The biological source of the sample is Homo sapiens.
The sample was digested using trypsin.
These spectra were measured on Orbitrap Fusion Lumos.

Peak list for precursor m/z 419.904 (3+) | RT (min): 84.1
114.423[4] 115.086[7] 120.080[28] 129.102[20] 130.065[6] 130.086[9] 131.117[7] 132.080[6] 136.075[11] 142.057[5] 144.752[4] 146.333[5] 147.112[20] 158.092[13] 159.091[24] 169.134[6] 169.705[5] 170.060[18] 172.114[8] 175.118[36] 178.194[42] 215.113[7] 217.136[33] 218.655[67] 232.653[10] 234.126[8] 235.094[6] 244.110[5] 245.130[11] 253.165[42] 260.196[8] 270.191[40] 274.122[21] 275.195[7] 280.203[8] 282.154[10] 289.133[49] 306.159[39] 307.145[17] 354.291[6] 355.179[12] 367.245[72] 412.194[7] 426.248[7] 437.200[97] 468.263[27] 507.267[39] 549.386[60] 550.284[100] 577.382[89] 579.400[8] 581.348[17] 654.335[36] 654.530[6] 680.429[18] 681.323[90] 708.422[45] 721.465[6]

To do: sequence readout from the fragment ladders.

The precursor ion (m/z 419.904, charge 3+) has a neutral mass of 1256.690 Da.

The y-ion series, read from the C-terminus, with a start of 19.018 (water plus a proton):
y1 175.118: +156.100 = R
y2 306.159: +131.041 = M
y3 437.200: +131.041 = M
y4 550.284: +113.084 = L/I
y5 681.323: +131.039 = M
From the last y ion up to MH+: 576.37 = unidentified residues

Series: b; read from: N-terminus; start: a proton (1.007):
b2 270.191: +269.184 = a gap that may be L/I + R (this step gives no order)
b3 367.245: +97.054 = P
b5 577.382: +210.137 = a gap that may be L/I + P (this step gives no order)
b6 708.422: +131.040 = M

Putting the steps together: [269.184 Da]P[210.137 Da]MLMMR. This is not a full sequence. L = Leu or Ile.

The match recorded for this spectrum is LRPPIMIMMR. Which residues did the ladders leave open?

Gap 269.184 -> LR (269.185)
Gap 210.137 -> PI (210.137)
Calculated mass 1256.692 Da; observed 1256.690 Da.

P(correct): 0.99
Peak labels: [(175.118, "y1"), (306.159, "y2"), (437.200, "y3"), (550.284, "y4"), (681.323, "y5"), (270.191, "b2"), (367.245, "b3"), (232.653, "b4^2+"), (577.382, "b5"), (708.422, "b6"), (158.092, "y1-17"), (289.133, "y2-17"), (253.165, "b2-17"), (468.263, "b8-17^2+"), (549.386, "a5"), (680.429, "a6"), (217.136, "int. IM-28"), (245.130, "int. IM")]